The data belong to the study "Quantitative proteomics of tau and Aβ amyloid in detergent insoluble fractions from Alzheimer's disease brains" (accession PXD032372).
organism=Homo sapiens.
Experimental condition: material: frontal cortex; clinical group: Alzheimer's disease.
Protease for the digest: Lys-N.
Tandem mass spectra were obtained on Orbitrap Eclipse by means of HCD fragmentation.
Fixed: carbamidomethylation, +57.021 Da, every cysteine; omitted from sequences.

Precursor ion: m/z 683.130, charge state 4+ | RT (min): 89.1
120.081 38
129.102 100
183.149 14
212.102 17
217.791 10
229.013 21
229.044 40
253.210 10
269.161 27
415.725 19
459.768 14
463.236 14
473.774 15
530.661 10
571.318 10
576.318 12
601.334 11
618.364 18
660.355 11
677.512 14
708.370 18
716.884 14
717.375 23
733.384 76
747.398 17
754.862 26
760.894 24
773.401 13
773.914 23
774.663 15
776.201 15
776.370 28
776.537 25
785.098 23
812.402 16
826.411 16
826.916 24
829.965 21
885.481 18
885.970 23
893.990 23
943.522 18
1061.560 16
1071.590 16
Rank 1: KQTFIDPLQLLQDKDLKEIGHHL (prob. 99%)
PTMs: none; Chemical formula: C124H201N33O36; Bond coverage: 11 of 22; Protein: Endophilin-A3 (SH3GL3, Q99963); Species: Homo sapiens; Measured neutral mass: 2728.491 Da; Order not fixed by the main ion series: K1-I5, Q12-K14, L16-E18, G20-H21, H22-L23
Ion assignments: 269.161 [y2]; 463.236 [y4]; 576.318 [y5]; 473.774 [y8²⁺]; 1061.560 [y9]; 716.884 [y12²⁺]; 829.965 [y14²⁺]; 893.990 [y15²⁺]; 618.364 [b5]; 733.384 [b6]; 415.725 [b7²⁺]; 943.522 [b8]; 1071.590 [b9]; 708.370 [y12-NH3²⁺]; 885.481 [y15-NH3²⁺]; 120.081 [b2-H2O²⁺]; 601.334 [b5-NH3]